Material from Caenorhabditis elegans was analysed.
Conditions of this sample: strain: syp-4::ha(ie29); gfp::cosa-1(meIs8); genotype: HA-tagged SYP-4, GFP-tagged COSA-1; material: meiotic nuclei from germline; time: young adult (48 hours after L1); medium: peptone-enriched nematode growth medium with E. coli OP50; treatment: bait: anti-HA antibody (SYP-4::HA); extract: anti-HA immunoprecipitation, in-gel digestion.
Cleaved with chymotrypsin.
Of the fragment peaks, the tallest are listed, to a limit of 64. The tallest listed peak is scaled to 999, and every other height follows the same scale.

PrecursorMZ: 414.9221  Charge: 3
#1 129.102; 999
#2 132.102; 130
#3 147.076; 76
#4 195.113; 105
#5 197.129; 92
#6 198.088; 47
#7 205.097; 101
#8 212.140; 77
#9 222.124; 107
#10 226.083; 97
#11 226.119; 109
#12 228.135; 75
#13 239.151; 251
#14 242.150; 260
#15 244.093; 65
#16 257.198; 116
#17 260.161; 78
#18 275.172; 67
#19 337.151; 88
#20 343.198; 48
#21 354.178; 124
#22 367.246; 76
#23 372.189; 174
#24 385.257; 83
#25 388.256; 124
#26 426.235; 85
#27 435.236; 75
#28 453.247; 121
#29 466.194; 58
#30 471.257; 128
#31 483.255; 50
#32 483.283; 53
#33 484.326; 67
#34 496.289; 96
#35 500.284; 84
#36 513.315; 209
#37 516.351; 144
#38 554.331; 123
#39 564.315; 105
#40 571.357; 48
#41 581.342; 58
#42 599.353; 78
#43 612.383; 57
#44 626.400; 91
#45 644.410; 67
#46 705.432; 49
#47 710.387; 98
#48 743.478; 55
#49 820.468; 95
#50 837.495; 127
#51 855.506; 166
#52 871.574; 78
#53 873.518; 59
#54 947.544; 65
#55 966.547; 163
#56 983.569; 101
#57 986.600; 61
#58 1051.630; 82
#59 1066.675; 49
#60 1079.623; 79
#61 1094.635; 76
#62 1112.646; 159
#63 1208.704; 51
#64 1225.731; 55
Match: KQDKVQKKQL
Assignment confidence: very high
Modifications: none | Molecular formula: C54H99N17O16 | Monoisotopic mass: 1241.7456 Da | Precursor mass error: -0.9 ppm | Explained intensity: 41% | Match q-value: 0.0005 | Protein match: RRM domain-containing protein (nifk-1, Q22135) | Position in protein: 19-28 | Precursor neutral mass: 1241.744 Da
Fragment ions:
132.102,y1
260.161,y2
388.256,y3
516.351,y4
644.410,y5
743.478,y6
871.574,y7
986.600,y8
372.189,b3
500.284,b4
599.353,b5
855.506,b7
242.150,y2-H2O
239.151,b2-H2O
354.178,b3-H2O
483.255,b4-NH3
581.342,b5-H2O
710.387,b6-NH3
837.495,b7-H2O
1094.635,b9-NH3
571.357,a5
343.198,int(DKV)
385.257,int(QKK)
471.257,int(QDKV)
484.326,int(KVQK)
513.315,int(QKKQ)